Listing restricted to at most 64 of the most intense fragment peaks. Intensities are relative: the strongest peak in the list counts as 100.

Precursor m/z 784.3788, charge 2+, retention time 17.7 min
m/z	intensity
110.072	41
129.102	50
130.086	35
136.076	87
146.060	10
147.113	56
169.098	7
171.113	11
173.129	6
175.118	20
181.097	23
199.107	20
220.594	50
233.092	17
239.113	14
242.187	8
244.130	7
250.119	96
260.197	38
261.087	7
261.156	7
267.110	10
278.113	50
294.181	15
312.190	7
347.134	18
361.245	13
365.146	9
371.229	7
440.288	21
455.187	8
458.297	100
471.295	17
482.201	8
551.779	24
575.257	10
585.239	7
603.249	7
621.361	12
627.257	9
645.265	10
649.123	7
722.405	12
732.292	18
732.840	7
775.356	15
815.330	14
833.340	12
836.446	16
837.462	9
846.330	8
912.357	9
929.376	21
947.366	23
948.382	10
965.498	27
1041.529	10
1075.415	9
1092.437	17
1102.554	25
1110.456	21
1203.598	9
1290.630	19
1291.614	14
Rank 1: NYSTHENTYPTLK
Probability: 90%
Alternatives: -
PTMs: none; Monoisotopic mass: 1566.7314 Da; Share of listed intensity explained: 78%; Cleavages seen: 11 of 12; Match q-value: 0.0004; Protein match: Plasmodium RESA N-terminal domain-containing protein (PF3D7_0532300, Q8I3F1); Residues: 339-351; Organism: Plasmodium falciparum; Measured neutral mass: 1566.743 Da; Stretches of unproven order: N1-Y2
Fragment annotation: 147.11: y1 +K, 260.20: y2 +L, 361.25: y3 +T, 458.30: y4 +P, 621.36: y5 +Y, 722.41: y6 +T, 836.45: y7 +N, 965.50: y8 +E, 1102.55: y9 +H, 551.78: y9^2, 1203.60: y10 +T, 1290.63: y11 +S, 278.11: b2 +NY, 365.15: b3 +S, 603.25: b5 +TH, 732.29: b6 +E, 846.33: b7 +N, 1110.46: b9 +TY, 129.10: y1-H2O, 130.09: y1-NH3, 242.19: y2-H2O, 440.29: y4-H2O, 261.09: b2-NH3, 347.13: b3-H2O, 585.24: b5-H2O, 929.38: b8-H2O, 1092.44: b9-H2O, 250.12: a2, 575.26: a5, 775.36: prec-H2O^2, 171.11: int(PT-CO), 181.10: int(PT-H2O), 199.11: int(PT), 239.11: int(TH), 267.11: int(HE), 294.18: int(PTL-H2O), 312.19: int(PTL), 455.19: int(STHE), 482.20: int(THEN), 110.07: imm. H, 136.08: imm. Y

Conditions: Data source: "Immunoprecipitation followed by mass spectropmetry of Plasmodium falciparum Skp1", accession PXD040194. Source species: Plasmodium falciparum 3D7. Saponin-isolated asexual parasites lysed in NP-40 buffer; GFP-Trap immunoprecipitation; SDS elution, short-stacked SDS-PAGE band, in-gel trypsin digestion; LC-MS/MS on Q Exactive HF with HCD fragmentation; Proteome Discoverer/Sequest HT results. Peptides were produced with trypsin as the protease. MS/MS on Q Exactive HF, fragmentation by HCD.